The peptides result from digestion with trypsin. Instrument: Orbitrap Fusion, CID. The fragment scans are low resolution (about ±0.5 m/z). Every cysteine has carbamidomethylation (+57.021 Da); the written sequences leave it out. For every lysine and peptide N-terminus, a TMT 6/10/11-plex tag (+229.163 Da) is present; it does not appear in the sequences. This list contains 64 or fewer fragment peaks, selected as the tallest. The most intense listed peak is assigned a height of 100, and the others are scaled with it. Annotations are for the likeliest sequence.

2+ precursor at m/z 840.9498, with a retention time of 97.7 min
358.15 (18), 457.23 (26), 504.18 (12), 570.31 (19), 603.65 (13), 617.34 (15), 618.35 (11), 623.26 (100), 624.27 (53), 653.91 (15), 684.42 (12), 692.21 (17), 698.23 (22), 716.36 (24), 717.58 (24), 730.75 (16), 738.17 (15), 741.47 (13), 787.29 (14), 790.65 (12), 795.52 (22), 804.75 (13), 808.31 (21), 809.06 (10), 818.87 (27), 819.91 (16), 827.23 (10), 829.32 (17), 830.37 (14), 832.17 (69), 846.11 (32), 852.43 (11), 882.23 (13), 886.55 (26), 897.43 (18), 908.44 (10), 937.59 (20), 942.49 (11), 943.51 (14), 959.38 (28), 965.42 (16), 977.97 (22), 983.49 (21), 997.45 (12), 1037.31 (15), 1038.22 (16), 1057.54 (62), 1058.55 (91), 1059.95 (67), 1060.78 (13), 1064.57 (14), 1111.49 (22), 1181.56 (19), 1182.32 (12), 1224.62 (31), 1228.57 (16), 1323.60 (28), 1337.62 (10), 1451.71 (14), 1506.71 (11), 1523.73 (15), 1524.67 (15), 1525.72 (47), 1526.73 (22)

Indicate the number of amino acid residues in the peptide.
The peptide is 12 residues long.

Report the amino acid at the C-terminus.
R (arginine).

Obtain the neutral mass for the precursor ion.
The expression (m/z − 1.00728) × 2 evaluates to 1679.885 Da.

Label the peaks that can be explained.
358.15: b1 | 457.23: b2 | 570.31: b3 | 684.42: b4 | 698.23: y5 | 741.47: b5 | 827.23: y6 | 832.17: prec-H2O 2+ | 965.42: b7-H2O | 983.49: b7 | 997.45: y8 | 1111.49: y9 | 1224.62: y10 | 1323.60: y11 | 1506.71: b11

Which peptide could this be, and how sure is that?
QVINGIESCLYR [99%]

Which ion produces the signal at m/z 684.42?
The peak at m/z 684.42 comes from b4, that is, the first 4 residues (QVIN), charge 1+.

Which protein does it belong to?
Endonuclease domain-containing 1 protein (ENDOD1, O94919), residues 367 to 378.

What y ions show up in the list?
y5, y6, y8, y9, y10 and y11.